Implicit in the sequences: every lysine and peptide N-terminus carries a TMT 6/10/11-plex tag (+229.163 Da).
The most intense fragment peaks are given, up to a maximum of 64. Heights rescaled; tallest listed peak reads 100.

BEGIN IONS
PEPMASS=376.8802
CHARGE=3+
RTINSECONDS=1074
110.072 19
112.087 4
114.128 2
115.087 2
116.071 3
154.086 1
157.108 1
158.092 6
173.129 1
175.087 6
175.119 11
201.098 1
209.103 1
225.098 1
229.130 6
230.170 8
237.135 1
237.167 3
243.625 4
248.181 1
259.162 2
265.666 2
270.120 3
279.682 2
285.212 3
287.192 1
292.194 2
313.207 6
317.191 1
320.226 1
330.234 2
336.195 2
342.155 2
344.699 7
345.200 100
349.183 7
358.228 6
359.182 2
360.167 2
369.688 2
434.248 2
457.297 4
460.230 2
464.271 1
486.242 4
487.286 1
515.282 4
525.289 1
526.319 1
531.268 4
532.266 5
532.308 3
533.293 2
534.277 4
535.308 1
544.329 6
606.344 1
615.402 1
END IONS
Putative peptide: QVSVHSSR
Assignment confidence: near certain
Could also be: none
Chemical formula: C44[13C]4H82N15[15N]O15
Error: -5.5 ppm
Matched intensity: 30%
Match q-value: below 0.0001
From protein: Mitochondrial import inner membrane translocase subunit Tim21 (TIMM21, F6XI41)
Organism: Equus caballus
Precursor neutral mass: 1127.619 Da
Ion assignments:
y1 +R	175.119
y3 +SS	349.183
y4 +H	486.242
y4^2+	243.625
b1 +Q	358.228
b2 +V	457.297
b3 +S	544.329
b6^2+ +VHS	434.248
y1-H2O	157.108
y1-NH3	158.092
b3-H2O	526.319
a1	330.234
H immonium	110.072
R-NH3 immonium	112.087
intact tag	230.170
Further peaks fit a co-eluting peptide: YAAAHVHAHAAR (4+), giving y3 317.191, b2 464.271, y5 525.289, b3 535.308, b4 606.344

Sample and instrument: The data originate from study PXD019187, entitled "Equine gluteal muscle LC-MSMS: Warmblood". The sample was taken from Equus caballus. Snap-frozen gluteal muscle in RIPA buffer; FASP trypsin digest; C18 desalting; TMT10 labelling, pooled; OFFGEL fractionation into 12 fractions; EASY-nLC 1200 C18 nano-LC; Q Exactive HF-X, top 20 HCD. Experimental condition: strain: Warmblood; material: gluteus medius muscle; mixed groups: myofibrillar myopathy and control horses in one TMT10 set; extract: RIPA buffer protein extract, tryptic peptides. Enzyme: trypsin.